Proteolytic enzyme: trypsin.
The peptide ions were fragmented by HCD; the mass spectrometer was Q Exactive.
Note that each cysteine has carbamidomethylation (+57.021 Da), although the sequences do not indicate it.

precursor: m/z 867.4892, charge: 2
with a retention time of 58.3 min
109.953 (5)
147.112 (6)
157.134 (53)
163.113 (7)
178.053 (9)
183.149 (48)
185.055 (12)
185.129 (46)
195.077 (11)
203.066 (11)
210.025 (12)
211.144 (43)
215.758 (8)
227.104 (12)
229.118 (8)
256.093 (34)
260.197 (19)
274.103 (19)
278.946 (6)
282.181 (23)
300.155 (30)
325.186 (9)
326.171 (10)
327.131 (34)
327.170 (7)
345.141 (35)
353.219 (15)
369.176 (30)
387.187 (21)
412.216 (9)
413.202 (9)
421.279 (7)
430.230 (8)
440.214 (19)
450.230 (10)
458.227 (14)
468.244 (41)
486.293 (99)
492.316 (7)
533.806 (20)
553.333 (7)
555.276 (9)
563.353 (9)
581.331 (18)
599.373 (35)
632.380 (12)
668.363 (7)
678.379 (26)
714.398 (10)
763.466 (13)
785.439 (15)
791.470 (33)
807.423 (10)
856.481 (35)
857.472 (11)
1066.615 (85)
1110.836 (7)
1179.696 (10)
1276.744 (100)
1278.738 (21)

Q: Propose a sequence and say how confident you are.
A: AIDSAPLPLAADIPEIK (confidence 0.99)

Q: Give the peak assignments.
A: y1 (147.112), y2 (260.197), y4 (486.293), y5 (599.373), y6 (714.398), y7 (785.439), y8 (856.481), y10 (1066.615), y10^2+ (533.806), y11 (1179.696), y12 (1276.744), b2 (185.129), b3 (300.155), b4 (387.187), b5 (458.227), b6 (555.276), b7 (668.363), b4-H2O (369.176), b5-H2O (440.214), a2 (157.134), a5 (430.230), int(PL-CO) (183.149), int(DS-H2O) (185.055), int(DS) (203.066), int(PL) (211.144), int(PE) (227.104), int(ID) (229.118), int(DSA-H2O) (256.093), int(DSA) (274.103), int(APL) (282.181), int(DIP) (326.171), int(PLAA) (353.219), int(PLPL) (421.279), int(PLAAD) (468.244), int(PLPLA) (492.316), int(PLPLAA) (563.353), int(PLAADI) (581.331)

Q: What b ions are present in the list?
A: b2, b3, b4, b5, b6 and b7.

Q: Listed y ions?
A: y1, y2, y4, y5, y6, y7, y8, y10, y11 and y12.